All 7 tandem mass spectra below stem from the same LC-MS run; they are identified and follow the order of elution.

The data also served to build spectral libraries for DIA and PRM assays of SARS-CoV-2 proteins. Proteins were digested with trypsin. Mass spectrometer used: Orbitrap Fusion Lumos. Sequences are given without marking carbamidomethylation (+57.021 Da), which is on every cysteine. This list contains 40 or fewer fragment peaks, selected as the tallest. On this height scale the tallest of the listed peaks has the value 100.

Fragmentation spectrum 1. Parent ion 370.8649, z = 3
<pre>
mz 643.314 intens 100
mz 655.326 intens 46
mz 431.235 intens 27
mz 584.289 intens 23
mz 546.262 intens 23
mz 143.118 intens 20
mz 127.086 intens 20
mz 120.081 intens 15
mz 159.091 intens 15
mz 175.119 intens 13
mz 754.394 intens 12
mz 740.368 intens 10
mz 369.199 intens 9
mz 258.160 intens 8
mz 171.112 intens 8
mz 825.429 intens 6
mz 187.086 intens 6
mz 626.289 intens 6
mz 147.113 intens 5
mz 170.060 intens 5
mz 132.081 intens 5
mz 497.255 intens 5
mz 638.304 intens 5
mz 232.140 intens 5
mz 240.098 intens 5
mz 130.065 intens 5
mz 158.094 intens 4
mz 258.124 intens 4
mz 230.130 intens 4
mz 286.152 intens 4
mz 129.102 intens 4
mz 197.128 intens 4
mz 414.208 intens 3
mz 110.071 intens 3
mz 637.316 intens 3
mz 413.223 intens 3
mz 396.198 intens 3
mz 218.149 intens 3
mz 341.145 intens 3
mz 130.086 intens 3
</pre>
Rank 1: VWAVASQHGR [98%]
Formula: C49H75N17O13 | Matched intensity: 36% | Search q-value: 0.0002 | Stretches of unproven order: V1-W2
Explained peaks:
ion	m/z
immonium H	110.071
y1-NH3	158.094
immonium W	159.091
y1	175.119
y2	232.140
a2	258.160
b2	286.152
y3	369.199
y8 2+	413.223
y4	497.255
y5	584.289
y6-H2O	637.316
y6-NH3	638.304
y6	655.326
y7	754.394
y8	825.429

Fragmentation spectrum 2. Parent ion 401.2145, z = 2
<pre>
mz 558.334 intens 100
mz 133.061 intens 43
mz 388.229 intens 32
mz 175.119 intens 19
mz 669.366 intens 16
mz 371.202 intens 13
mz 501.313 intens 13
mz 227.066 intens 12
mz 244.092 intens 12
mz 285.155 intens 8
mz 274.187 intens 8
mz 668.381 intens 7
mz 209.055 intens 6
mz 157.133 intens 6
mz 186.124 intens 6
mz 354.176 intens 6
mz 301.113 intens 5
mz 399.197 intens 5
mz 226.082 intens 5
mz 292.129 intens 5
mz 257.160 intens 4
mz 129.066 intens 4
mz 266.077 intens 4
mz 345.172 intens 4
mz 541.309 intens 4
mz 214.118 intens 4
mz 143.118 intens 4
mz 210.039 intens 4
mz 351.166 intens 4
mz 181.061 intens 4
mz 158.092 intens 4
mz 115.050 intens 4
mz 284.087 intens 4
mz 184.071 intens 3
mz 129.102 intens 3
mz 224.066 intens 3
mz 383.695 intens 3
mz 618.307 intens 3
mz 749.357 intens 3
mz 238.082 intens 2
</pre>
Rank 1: DQGINVR [99%]
Formula: C32H56N12O12 | Matched intensity: 67% | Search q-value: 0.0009 | Stretches of unproven order: D1-Q2
Explained peaks:
ion	m/z
y1-NH3	158.092
y1	175.119
internal-NV-CO	186.124
internal-NV	214.118
b2-H2O	226.082
b2-NH3	227.066
b2	244.092
y2-NH3	257.160
y2	274.187
b3-NH3	284.087
internal-GIN	285.155
b3	301.113
y3-NH3	371.202
y3	388.229
y4	501.313
y5-NH3	541.309
y5	558.334
y6-NH3	669.366

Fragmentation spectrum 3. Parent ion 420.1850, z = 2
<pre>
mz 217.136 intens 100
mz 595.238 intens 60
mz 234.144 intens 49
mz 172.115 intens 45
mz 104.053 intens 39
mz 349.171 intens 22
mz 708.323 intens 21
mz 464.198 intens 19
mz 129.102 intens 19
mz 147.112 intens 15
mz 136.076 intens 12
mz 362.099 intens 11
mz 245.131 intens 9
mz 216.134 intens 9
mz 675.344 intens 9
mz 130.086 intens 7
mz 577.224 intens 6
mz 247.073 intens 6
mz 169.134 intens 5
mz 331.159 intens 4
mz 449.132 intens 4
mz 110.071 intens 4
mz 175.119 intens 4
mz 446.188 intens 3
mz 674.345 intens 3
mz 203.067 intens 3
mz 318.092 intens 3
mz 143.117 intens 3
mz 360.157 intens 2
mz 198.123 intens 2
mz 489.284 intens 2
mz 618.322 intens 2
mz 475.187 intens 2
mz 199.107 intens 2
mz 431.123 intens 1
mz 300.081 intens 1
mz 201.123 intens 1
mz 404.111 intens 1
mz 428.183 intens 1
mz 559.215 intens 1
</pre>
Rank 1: MIMDDSK [99%]
Formula: C33H58N8O13S2 | Matched intensity: 81% | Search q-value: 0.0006 | Stretches of unproven order: none
Explained peaks:
ion	m/z
immonium M	104.053
y1-H2O	129.102
y1-NH3	130.086
y1	147.112
internal-DS	203.067
y2-H2O	216.134
a2	217.136
y2	234.144
b2	245.131
internal-MD	247.073
internal-DDS-H2O	300.081
internal-DDS	318.092
y3-H2O	331.159
y3	349.171
internal-IMD	360.157
internal-MDD	362.099
y4-H2O	446.188
internal-MDDS	449.132
y4	464.198
internal-IMDD	475.187
y5-H2O	577.224
y5	595.238
y6	708.323

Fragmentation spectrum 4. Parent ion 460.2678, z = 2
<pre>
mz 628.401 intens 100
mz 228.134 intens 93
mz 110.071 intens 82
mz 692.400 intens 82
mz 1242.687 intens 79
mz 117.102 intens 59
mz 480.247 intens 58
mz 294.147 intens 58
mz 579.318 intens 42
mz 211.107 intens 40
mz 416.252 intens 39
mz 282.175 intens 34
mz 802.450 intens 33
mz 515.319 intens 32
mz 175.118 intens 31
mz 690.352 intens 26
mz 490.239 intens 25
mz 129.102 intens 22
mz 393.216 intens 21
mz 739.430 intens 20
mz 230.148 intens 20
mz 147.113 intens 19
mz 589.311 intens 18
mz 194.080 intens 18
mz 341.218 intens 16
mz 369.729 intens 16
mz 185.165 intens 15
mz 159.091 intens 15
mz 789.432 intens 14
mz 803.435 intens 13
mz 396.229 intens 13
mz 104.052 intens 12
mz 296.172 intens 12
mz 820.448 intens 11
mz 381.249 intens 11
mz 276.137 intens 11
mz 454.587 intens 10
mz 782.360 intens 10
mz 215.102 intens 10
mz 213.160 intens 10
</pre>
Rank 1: VQLVSVM(+15.99)K [99%]
Formula: C40H74N10O12S | Matched intensity: 57% | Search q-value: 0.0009 | Stretches of unproven order: V1-Q2
Explained peaks:
ion	m/z
immonium M	104.052
y1-H2O	129.102
y1	147.113
b2-NH3	211.107
b2	228.134
y2-CH4SO	230.148
y2-H2O	276.137
y2	294.147
b3	341.218
y3	393.216
y4-CH4SO	416.252
y4	480.247
y5-CH4SO	515.319
y5	579.318
y6-CH4SO	628.401
y6	692.400
y7-H2O	802.450
y7-NH3	803.435
Probable second peptide in the scan: HSRPIVTVWER [z=3] - y1 175.118, y3 490.239, y4 589.311, y5 690.352, y10 1242.687

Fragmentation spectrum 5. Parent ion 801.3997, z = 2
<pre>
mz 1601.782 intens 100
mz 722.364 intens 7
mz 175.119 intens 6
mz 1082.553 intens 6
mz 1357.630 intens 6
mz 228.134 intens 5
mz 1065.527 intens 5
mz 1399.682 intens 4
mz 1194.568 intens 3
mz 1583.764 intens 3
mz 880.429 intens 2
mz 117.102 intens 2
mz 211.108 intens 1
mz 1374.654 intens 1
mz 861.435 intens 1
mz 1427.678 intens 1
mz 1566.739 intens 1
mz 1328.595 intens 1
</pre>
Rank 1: VQYEGFRPGMYVR [90%]
Formula: C73H108N20O19S | Matched intensity: 96% | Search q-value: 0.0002 | Stretches of unproven order: V1-Q2, Y3-E4, G5-R7, P8-Y11
Explained peaks:
ion	m/z
y1	175.119
b2-NH3	211.108
b2	228.134
y6	722.364
y7-NH3	861.435
b7	880.429
y9-NH3	1065.527
y9	1082.553
y10-NH3	1194.568
b11	1328.595
y11-NH3	1357.630
y11	1374.654
a12	1399.682
b12	1427.678
p	1601.782

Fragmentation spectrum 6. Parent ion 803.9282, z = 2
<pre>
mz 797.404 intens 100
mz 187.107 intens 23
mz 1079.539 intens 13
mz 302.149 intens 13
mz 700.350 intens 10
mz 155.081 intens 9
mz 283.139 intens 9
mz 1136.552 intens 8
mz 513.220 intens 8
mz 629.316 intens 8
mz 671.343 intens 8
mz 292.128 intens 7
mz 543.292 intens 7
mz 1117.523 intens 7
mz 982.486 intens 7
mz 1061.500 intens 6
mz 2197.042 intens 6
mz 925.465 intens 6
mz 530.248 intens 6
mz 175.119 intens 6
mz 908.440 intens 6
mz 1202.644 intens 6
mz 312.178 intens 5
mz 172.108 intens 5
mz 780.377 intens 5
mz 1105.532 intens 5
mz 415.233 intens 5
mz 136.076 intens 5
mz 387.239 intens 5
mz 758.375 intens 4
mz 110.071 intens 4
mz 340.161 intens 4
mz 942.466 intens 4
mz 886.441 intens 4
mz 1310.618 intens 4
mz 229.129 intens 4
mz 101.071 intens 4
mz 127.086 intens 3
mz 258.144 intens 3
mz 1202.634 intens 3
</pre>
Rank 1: YQLHEVTAYLLEK [90%]
Formula: C75H115N17O22 | Matched intensity: 11% | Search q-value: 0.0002 | Stretches of unproven order: Y1-Q2, H4-A8, L10-K13
Explained peaks:
ion	m/z
immonium Q	101.071
immonium H	110.071
immonium Y	136.076
y2-H2O	258.144
b2	292.128
b8	942.466
b9	1105.532
y10	1202.644

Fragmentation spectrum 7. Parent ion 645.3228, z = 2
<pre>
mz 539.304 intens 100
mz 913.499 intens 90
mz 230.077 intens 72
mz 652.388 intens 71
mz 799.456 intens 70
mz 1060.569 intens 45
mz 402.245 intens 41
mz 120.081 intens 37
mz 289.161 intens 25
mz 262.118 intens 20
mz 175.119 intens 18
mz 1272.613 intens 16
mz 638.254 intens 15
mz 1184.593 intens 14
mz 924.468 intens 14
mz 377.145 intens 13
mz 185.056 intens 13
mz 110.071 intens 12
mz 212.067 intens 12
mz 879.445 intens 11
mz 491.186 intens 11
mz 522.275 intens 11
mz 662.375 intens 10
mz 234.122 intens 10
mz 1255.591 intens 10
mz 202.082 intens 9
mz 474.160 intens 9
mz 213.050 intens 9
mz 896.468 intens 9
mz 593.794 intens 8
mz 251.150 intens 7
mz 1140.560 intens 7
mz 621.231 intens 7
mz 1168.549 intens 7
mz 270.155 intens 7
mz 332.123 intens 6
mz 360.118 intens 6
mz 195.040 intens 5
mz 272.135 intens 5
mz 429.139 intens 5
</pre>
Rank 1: DNFNFLHLNR [99%]
Formula: C58H84N18O16 | Matched intensity: 85% | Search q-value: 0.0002 | Stretches of unproven order: D1-N2
Explained peaks:
ion	m/z
immonium H	110.071
immonium F	120.081
y1	175.119
a2	202.082
b2-H2O	212.067
b2-NH3	213.050
b2	230.077
internal-NF-CO	234.122
internal-LH	251.150
internal-NF	262.118
y2-NH3	272.135
y2	289.161
b3-NH3	360.118
b3	377.145
y3	402.245
b4-NH3	474.160
b4	491.186
y4-NH3	522.275
y4	539.304
b5-NH3	621.231
b5	638.254
y5	652.388
y6	799.456
y7-NH3	896.468
y7	913.499
y8	1060.569